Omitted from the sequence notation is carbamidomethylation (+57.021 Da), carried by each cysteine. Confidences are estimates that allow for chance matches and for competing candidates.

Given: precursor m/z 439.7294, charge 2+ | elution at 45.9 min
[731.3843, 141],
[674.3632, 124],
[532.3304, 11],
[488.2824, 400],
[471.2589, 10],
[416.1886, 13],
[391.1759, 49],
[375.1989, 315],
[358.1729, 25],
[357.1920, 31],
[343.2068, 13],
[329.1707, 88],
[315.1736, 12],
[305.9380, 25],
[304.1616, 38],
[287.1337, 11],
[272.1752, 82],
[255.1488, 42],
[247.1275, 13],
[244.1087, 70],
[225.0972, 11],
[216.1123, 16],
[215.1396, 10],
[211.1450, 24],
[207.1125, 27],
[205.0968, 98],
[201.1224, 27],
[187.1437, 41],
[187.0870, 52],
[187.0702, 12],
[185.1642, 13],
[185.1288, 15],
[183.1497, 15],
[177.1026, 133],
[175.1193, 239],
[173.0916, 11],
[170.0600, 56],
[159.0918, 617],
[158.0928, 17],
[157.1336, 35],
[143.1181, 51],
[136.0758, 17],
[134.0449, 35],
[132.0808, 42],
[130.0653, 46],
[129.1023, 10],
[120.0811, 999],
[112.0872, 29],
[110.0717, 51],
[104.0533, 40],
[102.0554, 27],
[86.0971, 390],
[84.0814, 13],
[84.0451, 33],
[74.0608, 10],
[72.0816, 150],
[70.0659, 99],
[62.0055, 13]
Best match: FGWLAER
Confidence in the match: secure, 99%
Mods: none
Elemental formula: C42H59N11O10
Precursor mass error: -0.4 ppm
Share of listed intensity explained: 79%
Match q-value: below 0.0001
Precursor neutral mass: 877.444 Da
Residues the ladder does not order: none
Explained peaks:
175.12,y1 +R
304.16,y2 +E
375.20,y3 +A
488.28,y4 +L
674.36,y5 +W
731.38,y6 +G
205.10,b2 +FG
391.18,b3 +W
158.09,y1-NH3
287.13,y2-NH3
357.19,y3-H2O
358.17,y3-NH3
471.26,y4-NH3
329.17,y5-NH3^2
187.09,b2-H2O
177.10,a2
157.13,int LA-CO
185.13,int LA
216.11,int GW-CO
244.11,int GW
84.05,imm. E-H2O
86.10,imm. L/I
102.06,imm. E
112.09,imm. R-NH3
120.08,imm. F
159.09,imm. W

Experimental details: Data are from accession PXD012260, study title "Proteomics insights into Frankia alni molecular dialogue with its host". The sample was taken from Frankia alni ACN14a. Proteins briefly run into SDS-PAGE, excised as a single band, trypsin-digested; peptides analysed by nanoLC-MS/MS on a Q Exactive HF. Sample conditions: strain: ACN14a. Proteolysis: trypsin.